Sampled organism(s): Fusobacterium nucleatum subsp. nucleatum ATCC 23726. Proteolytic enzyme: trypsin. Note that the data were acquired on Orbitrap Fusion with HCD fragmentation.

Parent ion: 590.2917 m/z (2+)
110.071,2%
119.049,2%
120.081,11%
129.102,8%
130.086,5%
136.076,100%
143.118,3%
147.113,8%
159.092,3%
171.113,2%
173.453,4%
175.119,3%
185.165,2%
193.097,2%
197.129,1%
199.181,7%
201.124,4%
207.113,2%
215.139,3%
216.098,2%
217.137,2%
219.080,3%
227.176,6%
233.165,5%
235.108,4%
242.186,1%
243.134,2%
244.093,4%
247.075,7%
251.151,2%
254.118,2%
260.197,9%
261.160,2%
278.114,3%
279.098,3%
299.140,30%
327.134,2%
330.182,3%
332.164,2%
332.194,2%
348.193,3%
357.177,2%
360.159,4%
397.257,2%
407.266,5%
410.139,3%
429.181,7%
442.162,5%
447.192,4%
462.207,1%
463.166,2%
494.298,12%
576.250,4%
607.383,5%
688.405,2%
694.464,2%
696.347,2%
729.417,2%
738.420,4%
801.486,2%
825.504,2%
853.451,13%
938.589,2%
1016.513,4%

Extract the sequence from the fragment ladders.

In neutral form, the 2+ precursor at m/z 590.2917 has a mass of 1178.569 Da.

Starting from water plus a proton (19.018), the y series reads from the C-terminus:
y1 147.113: +128.095 = K
y2 260.197: +113.084 = L/I
y3 407.266: +147.069 = F
y4 494.298: +87.032 = S
y5 607.383: +113.085 = L/I
y6 738.420: +131.037 = M
y7 853.451: +115.031 = D
y8 1016.513: +163.062 = Y
Interval from the last y ion to the full peptide (MH+): 163.06 = Y

Beginning at a proton (1.007), read the b ions from the N-terminus:
b2 327.134: +326.127 = tentatively Y + Y
b3 442.162: +115.028 = D

The matched peptide reads YYDMISFLK and has a calculated mass of 1178.568 Da. The masses do not tell L from I, so that choice is not read from the ladders.

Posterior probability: 99%
Fragment ions: [(120.08, "Imm-F"), (129.10, "y1-H2O"), (130.09, "y1-NH3"), (136.08, "Imm-Y"), (147.11, "y1"), (201.12, "int IS"), (207.11, "int SF-CO"), (219.08, "int DM-CO"), (233.17, "int FL-CO"), (235.11, "int SF"), (242.19, "y2-H2O"), (247.08, "int DM"), (260.20, "y2"), (261.16, "int FL"), (279.10, "int YD"), (299.14, "a2"), (327.13, "b2"), (330.18, "int ISF-H2O"), (332.16, "int MIS"), (348.19, "int ISF"), (360.16, "int DMI"), (407.27, "y3"), (410.14, "int YDM"), (442.16, "b3"), (447.19, "int DMIS"), (494.30, "y4"), (607.38, "y5"), (738.42, "y6"), (853.45, "y7"), (1016.51, "y8")]